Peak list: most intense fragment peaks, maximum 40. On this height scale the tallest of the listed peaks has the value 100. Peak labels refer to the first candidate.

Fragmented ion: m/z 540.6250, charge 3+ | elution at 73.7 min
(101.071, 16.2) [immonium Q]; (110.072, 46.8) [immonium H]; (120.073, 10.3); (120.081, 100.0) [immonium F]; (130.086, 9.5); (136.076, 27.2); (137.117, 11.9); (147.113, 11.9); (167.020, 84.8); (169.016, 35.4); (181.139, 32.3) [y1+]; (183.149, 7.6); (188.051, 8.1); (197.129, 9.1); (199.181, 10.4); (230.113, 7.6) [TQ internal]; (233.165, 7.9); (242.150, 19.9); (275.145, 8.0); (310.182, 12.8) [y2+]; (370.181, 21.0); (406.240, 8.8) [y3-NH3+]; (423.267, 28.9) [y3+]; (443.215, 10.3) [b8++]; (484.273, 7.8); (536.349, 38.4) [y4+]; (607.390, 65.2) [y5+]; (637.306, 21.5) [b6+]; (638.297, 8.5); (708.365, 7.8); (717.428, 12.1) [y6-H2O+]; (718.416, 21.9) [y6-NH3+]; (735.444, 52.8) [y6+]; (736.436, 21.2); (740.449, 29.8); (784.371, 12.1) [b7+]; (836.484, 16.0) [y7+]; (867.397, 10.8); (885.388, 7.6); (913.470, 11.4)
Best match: GLHSQNFTQALLER[Label:13C(6)]
Probability: 99%
Modified residues: a heavy SILAC label on R14
Calculated monoisotopic mass: 1618.8523 Da
Precursor mass error: +0.5 ppm
Explained intensity: 56%
Cleavages seen: 8 of 13
Protein's organism: Homo sapiens
Neutral mass: 1618.853 Da

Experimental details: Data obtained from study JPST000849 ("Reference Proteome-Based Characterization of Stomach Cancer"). The material is from Homo sapiens. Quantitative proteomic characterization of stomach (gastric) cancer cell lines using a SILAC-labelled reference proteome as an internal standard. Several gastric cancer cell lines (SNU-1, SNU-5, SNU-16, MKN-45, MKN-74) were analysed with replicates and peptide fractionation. Conditions of this sample: strain: SNU-1; material: cells; health: stomach cancer; fraction: fraction 7. For digestion, trypsin was used. Precursors were fragmented using HCD; instrument: Q Exactive.